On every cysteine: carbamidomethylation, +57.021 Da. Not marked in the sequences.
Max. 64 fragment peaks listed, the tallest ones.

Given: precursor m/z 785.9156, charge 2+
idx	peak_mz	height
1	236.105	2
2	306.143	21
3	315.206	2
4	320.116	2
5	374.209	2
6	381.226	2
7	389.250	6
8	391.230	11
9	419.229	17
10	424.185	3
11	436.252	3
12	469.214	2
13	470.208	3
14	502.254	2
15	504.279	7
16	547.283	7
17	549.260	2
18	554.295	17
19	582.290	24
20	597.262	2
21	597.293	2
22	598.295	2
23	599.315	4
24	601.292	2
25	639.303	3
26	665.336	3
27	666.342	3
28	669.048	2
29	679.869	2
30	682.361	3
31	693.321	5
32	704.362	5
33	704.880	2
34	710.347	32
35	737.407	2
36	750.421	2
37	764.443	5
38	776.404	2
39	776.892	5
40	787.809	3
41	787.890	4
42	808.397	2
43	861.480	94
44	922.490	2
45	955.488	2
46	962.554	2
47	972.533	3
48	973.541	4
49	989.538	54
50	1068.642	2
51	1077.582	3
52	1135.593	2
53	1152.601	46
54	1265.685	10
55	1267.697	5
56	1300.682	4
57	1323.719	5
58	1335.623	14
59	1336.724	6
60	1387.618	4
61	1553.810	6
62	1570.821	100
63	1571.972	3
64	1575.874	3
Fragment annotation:
306.143,b3
389.250,y2
391.230,a4
419.229,b4
504.279,y3
554.295,a5
582.290,b5
693.321,b6-NH3
710.347,b6
861.480,y6
989.538,y7
1152.601,y8
1265.685,y9
1336.724,y10
1570.821,parent
Sequence: YAALYQPLFDK(hib)R, 0.90
Modifications: hydroxyisobutyrylation on K11
Calculated mass: 1569.8191 Da
Mass error: -1.6 ppm
Matched intensity: 74%
Bond coverage: 7 of 11
Protein match: Nucleosome assembly protein 1-like 4 (Nap1l4, Q78ZA7)
Order not fixed by the main ion series: Y1-A2, P7-F9, K11-R12

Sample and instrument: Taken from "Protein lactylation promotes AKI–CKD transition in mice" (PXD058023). Species sampled: Mus musculus. The sample: material: kidney. The peptides result from digestion with trypsin. The instrument in this experiment was timsTOF Pro. Fragments with a clear isotope pattern were recalculated as singly charged ions.